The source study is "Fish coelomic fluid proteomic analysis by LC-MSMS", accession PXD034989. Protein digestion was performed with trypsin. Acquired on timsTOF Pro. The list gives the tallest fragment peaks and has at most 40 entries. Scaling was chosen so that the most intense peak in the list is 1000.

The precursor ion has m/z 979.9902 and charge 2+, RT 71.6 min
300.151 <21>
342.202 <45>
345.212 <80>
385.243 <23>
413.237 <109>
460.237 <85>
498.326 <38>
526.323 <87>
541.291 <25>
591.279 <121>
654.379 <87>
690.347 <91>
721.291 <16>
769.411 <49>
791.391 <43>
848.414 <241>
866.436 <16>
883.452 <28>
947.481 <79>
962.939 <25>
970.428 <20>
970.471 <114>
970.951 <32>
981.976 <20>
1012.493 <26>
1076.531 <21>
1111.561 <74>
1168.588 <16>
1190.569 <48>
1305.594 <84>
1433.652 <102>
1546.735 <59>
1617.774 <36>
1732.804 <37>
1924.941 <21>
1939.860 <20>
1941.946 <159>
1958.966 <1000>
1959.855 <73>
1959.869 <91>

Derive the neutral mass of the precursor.
The m/z less the proton mass (1.00728), all multiplied by 2, is 1957.966 Da.

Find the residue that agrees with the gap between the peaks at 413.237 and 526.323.
Observed difference: 113.086. Matching residue: leucine or isoleucine (L/I). Residue mass: 113.084.

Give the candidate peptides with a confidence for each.
  ILDALQDNEVGTVMDPTK [secure, 99%]

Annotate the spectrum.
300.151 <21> [?]
342.202 <45> [b3]
345.212 <80> [y3]
385.243 <23> [a4]
413.237 <109> [b4]
460.237 <85> [y4]
498.326 <38> [a5]
526.323 <87> [b5]
541.291 <25> [?]
591.279 <121> [y5]
654.379 <87> [b6]
690.347 <91> [y6]
721.291 <16> [?]
769.411 <49> [b7]
791.391 <43> [y7]
848.414 <241> [y8]
866.436 <16> [?]
883.452 <28> [b8]
947.481 <79> [y9]
962.939 <25> [?]
970.428 <20> [?]
970.471 <114> [?]
970.951 <32> [?]
981.976 <20> [?]
1012.493 <26> [b9]
1076.531 <21> [y10]
1111.561 <74> [b10]
1168.588 <16> [b11]
1190.569 <48> [y11]
1305.594 <84> [y12]
1433.652 <102> [y13]
1546.735 <59> [y14]
1617.774 <36> [y15]
1732.804 <37> [y16]
1924.941 <21> [?]
1939.860 <20> [?]
1941.946 <159> [?]
1958.966 <1000> [prec]
1959.855 <73> [?]
1959.869 <91> [?]

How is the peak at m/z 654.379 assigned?
That's b6 at m/z 654.379, in other words the first 6 residues (ILDALQ), charge 1+.

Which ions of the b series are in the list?
b3, b4, b5, b6, b7, b8, b9, b10 and b11.

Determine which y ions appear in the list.
y3, y4, y5, y6, y7, y8, y9, y10, y11, y12, y13, y14, y15 and y16.

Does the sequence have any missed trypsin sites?
Missed sites: 0.